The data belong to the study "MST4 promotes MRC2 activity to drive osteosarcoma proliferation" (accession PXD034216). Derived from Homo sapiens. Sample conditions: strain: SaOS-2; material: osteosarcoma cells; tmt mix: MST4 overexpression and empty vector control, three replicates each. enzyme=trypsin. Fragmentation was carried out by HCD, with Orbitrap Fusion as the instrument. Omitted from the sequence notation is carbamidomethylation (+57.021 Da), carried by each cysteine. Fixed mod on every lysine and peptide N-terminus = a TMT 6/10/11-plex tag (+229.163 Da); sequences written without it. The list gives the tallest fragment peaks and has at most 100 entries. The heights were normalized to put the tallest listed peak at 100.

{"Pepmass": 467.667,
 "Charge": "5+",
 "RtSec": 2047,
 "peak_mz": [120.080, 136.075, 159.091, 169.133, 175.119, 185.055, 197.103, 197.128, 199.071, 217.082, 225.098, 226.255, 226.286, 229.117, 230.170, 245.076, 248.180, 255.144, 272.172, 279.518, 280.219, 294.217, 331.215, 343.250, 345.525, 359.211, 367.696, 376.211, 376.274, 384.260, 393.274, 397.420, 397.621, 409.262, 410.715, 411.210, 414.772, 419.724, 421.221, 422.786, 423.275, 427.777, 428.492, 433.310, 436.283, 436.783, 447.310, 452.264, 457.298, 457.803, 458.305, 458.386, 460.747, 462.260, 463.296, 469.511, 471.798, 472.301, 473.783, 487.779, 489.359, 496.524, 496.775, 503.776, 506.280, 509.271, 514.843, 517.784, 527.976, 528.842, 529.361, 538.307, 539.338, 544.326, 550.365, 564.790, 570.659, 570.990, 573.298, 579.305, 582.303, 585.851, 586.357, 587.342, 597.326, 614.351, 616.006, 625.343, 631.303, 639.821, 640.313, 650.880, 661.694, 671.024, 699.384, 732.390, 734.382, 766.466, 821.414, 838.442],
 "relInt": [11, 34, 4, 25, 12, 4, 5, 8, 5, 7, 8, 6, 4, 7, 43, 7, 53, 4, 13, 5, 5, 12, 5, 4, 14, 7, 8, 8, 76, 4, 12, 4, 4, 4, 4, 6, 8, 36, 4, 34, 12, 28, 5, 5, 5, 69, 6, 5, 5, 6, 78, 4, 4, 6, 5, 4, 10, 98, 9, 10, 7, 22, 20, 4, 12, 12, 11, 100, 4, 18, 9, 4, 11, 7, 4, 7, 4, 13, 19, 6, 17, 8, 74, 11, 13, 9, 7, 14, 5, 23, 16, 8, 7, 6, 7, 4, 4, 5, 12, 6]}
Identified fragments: 175.12 [y1], 272.17 [y2], 614.35 [y4], 376.21 [y5++], 838.44 [y6], 419.72 [y6++], 517.78 [y8++], 345.53 [y8+++], 582.30 [y9++], 639.82 [y10++], 294.22 [b1++], 436.78 [b4++], 472.30 [b5++], 528.84 [b6++], 586.36 [b7++], 650.88 [b8++], 255.14 [y2-NH3], 597.33 [y4-NH3], 734.38 [y5-NH3], 367.70 [y5-NH3++], 821.41 [y6-NH3], 410.72 [y6-H2O++], 411.21 [y6-NH3++], 460.75 [y7-NH3++], 509.27 [y8-NH3++], 573.30 [y9-H2O++], 631.30 [y10-NH3++], 384.26 [b3-H2O++], 427.78 [b4-H2O++], 463.30 [b5-H2O++], 169.13 [PV-CO internal], 197.10 [SH-CO internal], 197.13 [PV internal], 217.08 [DE-CO internal], 225.10 [SH internal], 229.12 [LD internal], 245.08 [DE internal], 421.22 [PVSH internal], 159.09 [immonium W], 230.17 [whole tag]
Putative peptide: KPTSALDEPVSHWRPR - 99%
Modifications: only the fixed ones
Molecular formula: C99[13C]8H170N28[15N]2O28
Monoisotopic mass: 2333.3010 Da
Backbone bonds with an ion: 11 of 15
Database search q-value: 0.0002
Organism: Homo sapiens
Residues whose order the peaks leave open: P2-S4, P9-V10, W13-R14